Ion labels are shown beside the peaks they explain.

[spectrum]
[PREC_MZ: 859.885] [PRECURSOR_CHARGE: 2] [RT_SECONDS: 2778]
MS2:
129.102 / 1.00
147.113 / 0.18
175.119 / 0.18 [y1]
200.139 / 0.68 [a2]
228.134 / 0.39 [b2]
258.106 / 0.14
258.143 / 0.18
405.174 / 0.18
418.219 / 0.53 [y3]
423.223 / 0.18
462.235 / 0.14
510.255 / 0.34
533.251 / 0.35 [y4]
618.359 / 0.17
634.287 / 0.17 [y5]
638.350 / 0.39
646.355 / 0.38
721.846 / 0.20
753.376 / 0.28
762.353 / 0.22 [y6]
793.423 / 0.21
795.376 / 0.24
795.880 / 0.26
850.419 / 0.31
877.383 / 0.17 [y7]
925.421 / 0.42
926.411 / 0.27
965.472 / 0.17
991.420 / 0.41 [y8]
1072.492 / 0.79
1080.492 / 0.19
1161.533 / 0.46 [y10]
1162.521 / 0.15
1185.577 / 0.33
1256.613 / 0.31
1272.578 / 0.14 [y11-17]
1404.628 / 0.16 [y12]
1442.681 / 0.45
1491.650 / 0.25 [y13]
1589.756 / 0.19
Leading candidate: NLSDQGLNDQTN[Deamidated]GWR
Match confidence: very high
Alternatives: nothing close
PTMs: deamidation on N12
Molecular formula: C70H107N23O28
Monoisotopic mass: 1717.7656 Da
Bonds covered: 10 of 14
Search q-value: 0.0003
Neutral mass: 1717.755 Da

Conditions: Sample source (organism): Maribacter sp. MAR_2009_72. Sample conditions: strain: MAR_2009_72 (DSM 29384); material: cells; medium: HaHa_100V with 0.3 g/L casamino acids; treatment: galactose; dose: 2 g/L; time: harvest at OD600 0.25. Protease: trypsin. MS instrument: Q Exactive HF | fragmentation: HCD.